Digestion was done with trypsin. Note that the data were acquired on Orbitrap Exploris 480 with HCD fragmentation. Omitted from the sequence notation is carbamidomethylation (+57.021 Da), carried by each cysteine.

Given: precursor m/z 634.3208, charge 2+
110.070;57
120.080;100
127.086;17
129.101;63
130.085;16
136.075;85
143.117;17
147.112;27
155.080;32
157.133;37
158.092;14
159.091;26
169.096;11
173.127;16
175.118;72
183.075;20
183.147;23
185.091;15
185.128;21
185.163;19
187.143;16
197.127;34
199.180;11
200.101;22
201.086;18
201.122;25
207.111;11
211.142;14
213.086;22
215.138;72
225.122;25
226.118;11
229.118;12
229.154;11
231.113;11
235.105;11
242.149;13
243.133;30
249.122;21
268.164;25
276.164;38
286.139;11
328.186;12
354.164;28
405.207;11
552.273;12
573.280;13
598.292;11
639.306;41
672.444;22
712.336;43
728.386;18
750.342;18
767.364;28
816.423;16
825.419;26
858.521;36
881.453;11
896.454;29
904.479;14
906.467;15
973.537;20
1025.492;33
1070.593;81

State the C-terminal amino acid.
Arginine [R].

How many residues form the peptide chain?
10 residues.

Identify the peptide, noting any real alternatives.
ELEAINFFER
Certainty: 99%

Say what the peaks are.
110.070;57 ?
120.080;100 imm(F)
127.086;17 ?
129.101;63 ?
130.085;16 ?
136.075;85 ?
143.117;17 ?
147.112;27 ?
155.080;32 ?
157.133;37 ?
158.092;14 y1-NH3
159.091;26 ?
169.096;11 ?
173.127;16 ?
175.118;72 y1
183.075;20 ?
183.147;23 ?
185.091;15 ?
185.128;21 ?
185.163;19 ?
187.143;16 ?
197.127;34 ?
199.180;11 ?
200.101;22 ?
201.086;18 ?
201.122;25 ?
207.111;11 ?
211.142;14 ?
213.086;22 ?
215.138;72 a2
225.122;25 b2-H2O
226.118;11 ?
229.118;12 ?
229.154;11 ?
231.113;11 ?
235.105;11 ?
242.149;13 ?
243.133;30 b2
249.122;21 ?
268.164;25 ?
276.164;38 ?
286.139;11 ?
328.186;12 ?
354.164;28 b3-H2O
405.207;11 ?
552.273;12 ?
573.280;13 ?
598.292;11 y4
639.306;41 ?
672.444;22 ?
712.336;43 y5
728.386;18 ?
750.342;18 ?
767.364;28 ?
816.423;16 ?
825.419;26 y6
858.521;36 ?
881.453;11 ?
896.454;29 y7
904.479;14 ?
906.467;15 ?
973.537;20 ?
1025.492;33 y8
1070.593;81 ?

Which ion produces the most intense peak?
You are looking at imm(F) at m/z 120.080, which corresponds to the immonium ion of phenylalanine.

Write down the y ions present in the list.
y1, y4, y5, y6, y7 and y8.

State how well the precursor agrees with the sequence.
A theoretical m/z of 634.3195 puts the error at +2.0 ppm.

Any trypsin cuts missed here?
None present.